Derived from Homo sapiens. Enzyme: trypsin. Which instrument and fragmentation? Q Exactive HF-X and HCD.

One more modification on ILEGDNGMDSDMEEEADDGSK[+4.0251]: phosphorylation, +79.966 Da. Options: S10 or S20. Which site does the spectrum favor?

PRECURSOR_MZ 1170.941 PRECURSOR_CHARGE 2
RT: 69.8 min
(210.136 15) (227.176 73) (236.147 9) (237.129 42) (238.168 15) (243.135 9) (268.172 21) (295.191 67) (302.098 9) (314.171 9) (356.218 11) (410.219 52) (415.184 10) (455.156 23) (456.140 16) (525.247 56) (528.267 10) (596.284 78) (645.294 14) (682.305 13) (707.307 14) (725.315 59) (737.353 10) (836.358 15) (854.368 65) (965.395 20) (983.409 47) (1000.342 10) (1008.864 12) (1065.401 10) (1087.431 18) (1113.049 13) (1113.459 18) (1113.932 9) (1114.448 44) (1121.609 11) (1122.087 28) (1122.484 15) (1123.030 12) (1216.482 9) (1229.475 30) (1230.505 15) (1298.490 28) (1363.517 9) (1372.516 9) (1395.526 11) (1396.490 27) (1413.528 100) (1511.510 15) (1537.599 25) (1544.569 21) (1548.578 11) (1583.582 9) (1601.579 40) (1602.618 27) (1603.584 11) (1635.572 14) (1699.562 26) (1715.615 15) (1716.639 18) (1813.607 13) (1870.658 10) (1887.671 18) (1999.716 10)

Placement on S10 fits y3 at 295.191, y6 at 596.284 and y8 at 854.368; placement on S20 does not. The modification is placed on S10, which gives ILEGDNGMDS[+79.9663]DMEEEADDGSK[+4.0251].

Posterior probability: 99%
Identified fragments: 227.18: b2 | 238.17: y2 | 243.14: int. LE | 295.19: y3 | 302.10: int. EGD | 356.22: b3 | 410.22: y4 | 415.18: int. LEGD | 525.25: y5 | 528.27: b5 | 596.28: y6 | 682.31: b7-NH3 | 707.31: y7-H2O | 836.36: y8-H2O | 854.37: y8 | 965.40: y9-H2O | 983.41: y9 | 1008.86: y19-H3PO4^2 | 1065.40: y20-H3PO4^2 | 1114.45: y10 | 1229.48: y11 | 1298.49: y12-H3PO4 | 1413.53: y13-H3PO4 | 1511.51: y13 | 1544.57: y14-H3PO4 | 1601.58: y15-H3PO4 | 1699.56: y15 | 1715.62: y16-H3PO4 | 1813.61: y16 | 1887.67: y18-H3PO4